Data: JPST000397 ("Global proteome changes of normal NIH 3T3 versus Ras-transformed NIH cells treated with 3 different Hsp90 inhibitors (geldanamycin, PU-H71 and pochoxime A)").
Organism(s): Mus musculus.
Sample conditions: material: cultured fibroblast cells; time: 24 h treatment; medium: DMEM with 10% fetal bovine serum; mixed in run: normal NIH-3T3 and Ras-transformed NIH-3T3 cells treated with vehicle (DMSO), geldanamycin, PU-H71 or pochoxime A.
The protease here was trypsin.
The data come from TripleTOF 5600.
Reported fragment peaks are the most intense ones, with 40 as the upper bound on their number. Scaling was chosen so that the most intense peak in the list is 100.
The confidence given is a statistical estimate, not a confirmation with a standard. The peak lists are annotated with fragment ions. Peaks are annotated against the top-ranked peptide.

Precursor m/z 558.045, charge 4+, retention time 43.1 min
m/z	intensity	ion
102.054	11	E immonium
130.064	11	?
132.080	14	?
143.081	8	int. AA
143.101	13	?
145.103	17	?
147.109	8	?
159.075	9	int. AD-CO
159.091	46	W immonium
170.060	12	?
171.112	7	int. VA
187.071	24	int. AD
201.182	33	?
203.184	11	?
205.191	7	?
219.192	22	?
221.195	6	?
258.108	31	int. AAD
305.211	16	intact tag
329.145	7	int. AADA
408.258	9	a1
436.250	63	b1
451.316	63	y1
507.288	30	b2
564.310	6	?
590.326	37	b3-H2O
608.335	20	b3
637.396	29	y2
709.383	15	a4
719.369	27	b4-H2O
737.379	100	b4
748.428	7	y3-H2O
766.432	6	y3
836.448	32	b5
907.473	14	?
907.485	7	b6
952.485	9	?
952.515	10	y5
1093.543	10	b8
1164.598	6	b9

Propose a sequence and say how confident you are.
(itraq8)-MATEVAADALGEEWK(itraq8) (0.99)

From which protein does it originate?
Small ribosomal subunit protein eS6 (Rps6, P62754), residues 32 to 46.

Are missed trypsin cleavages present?
No missed cleavages.